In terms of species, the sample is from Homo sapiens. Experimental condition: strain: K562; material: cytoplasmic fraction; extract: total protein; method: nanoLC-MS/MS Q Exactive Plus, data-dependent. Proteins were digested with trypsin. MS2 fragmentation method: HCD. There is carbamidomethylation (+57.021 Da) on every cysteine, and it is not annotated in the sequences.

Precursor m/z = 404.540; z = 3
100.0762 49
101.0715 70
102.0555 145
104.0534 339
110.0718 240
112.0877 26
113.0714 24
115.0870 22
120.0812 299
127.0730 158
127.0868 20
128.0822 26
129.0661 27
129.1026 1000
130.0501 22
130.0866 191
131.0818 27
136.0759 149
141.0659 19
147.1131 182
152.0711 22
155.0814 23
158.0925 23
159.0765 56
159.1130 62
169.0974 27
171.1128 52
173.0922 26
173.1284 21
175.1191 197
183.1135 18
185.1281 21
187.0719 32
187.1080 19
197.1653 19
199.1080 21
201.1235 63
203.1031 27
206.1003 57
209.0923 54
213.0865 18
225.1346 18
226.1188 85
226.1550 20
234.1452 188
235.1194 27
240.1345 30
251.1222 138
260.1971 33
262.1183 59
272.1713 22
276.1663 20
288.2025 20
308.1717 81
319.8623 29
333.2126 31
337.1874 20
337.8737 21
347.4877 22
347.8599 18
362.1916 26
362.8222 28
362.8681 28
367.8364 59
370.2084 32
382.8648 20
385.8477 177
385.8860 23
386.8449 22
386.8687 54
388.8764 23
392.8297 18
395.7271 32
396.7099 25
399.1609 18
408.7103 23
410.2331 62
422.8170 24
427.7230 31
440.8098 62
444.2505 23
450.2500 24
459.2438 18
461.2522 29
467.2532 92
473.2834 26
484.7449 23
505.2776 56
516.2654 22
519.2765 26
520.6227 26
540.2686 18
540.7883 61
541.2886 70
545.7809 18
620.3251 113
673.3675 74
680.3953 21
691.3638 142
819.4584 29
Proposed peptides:
1. MFNKATDAVSK (prob. 99%)
Modifications: none
Elemental formula: C52H86N14O17S
Matched intensity: 46%
Backbone bonds with an ion: 9 of 10
Protein match: Sorting nexin-1 (SNX1, Q13596)
Location: 287-297
Assigned peaks: 104.05 [imm. M]; 120.08 [imm. F]; 129.10 [y1-18]; 130.09 [y1-17]; 147.11 [y1]; 234.15 [y2]; 251.12 [a2]; 333.21 [y3]; 410.23 [y8^2]; 461.25 [internal-FNKA]; 467.25 [y9^2]; 519.28 [y5]; 540.79 [y10^2]; 541.29 [y10^2 iso1]; 620.33 [y6]; 691.36 [y7]; 819.46 [y8]